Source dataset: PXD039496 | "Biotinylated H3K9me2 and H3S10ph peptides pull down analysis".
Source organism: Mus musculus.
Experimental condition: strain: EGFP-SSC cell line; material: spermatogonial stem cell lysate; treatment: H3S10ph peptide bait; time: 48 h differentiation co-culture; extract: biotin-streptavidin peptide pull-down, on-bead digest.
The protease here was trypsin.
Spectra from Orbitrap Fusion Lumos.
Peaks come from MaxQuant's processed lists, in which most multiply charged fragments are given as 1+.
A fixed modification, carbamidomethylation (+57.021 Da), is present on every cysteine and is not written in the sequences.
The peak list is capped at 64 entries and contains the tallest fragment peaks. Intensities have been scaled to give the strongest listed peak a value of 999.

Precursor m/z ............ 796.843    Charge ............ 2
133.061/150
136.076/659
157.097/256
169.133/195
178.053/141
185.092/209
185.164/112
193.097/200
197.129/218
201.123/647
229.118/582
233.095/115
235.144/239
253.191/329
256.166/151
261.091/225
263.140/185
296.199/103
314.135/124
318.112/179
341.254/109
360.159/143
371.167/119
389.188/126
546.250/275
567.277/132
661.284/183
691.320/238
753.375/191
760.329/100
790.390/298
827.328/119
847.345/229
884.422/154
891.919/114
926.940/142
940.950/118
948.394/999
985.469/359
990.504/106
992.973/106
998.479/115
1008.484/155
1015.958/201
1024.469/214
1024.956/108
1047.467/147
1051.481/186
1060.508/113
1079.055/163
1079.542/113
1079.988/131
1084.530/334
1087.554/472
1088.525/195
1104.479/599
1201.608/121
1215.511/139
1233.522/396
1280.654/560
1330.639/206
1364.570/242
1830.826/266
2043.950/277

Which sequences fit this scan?
DIMEGVTADDHMMK (very high, 99%)

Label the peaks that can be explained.
201.12 is a2; 229.12 is b2; 318.11 is int MEG; 360.16 is b3; 546.25 is y4; 661.28 is y5; 847.35 is y7; 948.39 is y8; 1047.47 is y9; 1104.48 is y10; 1215.51 is y11-H2O; 1233.52 is y11; 1364.57 is y12

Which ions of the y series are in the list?
y4, y5, y7, y8, y9, y10, y11 and y12.

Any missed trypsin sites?
There are none.

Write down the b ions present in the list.
b2 and b3.

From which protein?
DBIRD complex subunit ZNF326 (Znf326, O88291), residues 388 to 401; number of other genes with the same peptide: 1.